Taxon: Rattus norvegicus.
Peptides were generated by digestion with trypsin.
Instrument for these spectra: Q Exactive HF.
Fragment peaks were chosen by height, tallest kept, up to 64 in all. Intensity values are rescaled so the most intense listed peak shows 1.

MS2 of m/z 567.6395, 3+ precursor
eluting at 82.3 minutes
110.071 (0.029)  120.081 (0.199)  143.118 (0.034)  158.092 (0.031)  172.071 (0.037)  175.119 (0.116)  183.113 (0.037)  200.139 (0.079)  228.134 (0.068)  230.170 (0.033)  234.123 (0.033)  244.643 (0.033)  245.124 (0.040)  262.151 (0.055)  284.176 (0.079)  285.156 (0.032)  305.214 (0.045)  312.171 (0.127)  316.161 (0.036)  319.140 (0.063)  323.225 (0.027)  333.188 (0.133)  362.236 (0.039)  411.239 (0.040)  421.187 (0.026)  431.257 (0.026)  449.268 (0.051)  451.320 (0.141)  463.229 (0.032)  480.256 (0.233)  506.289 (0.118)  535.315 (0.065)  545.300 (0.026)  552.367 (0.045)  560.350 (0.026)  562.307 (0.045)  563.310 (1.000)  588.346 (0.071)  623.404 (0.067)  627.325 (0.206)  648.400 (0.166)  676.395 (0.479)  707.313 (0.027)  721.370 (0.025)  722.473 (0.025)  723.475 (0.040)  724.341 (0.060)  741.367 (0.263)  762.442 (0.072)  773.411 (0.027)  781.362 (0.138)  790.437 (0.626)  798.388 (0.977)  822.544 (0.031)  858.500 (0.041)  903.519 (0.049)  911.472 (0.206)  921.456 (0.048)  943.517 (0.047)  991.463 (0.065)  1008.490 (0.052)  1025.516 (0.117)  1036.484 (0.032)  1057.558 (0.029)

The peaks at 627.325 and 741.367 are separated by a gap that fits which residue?
Between the peaks lies a gap of 114.042, matching asparagine (N), for which the residue mass is 114.043.

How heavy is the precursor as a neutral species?
By the relation M = (m/z − 1.00728) × 3, M is 1699.897 Da.

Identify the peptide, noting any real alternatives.
[+304.2071]-GSGGLNLGNFFASR
Estimated confidence: 99%

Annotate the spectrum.
F immonium (120.08), y1-NH3+ (158.09), int(GN) (172.07), y1+ (175.12), int(LN-CO) (200.14), int(LN) (228.13), y2-NH3+ (245.12), y2+ (262.15), int(GLN) (285.16), intact tag (305.21), y3-NH3+ (316.16), int(GNF) (319.14), y3+ (333.19), b1+ (362.24), b2-H2O+ (431.26), b2+ (449.27), y4-NH3+ (463.23), y4+ (480.26), b3+ (506.29), a4+ (535.32), b4-H2O+ (545.30), b4+ (563.31), y5+ (627.33), a5+ (648.40), b5+ (676.40), y6-NH3+ (724.34), y6+ (741.37), a6+ (762.44), b6-NH3+ (773.41), y7-NH3+ (781.36), b6+ (790.44), y7+ (798.39), b7+ (903.52), y8+ (911.47), b8-NH3+ (943.52), y9-NH3+ (1008.49), y9+ (1025.52), b9-NH3+ (1057.56)

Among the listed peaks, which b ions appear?
b1, b2, b3, b4, b5, b6 and b7.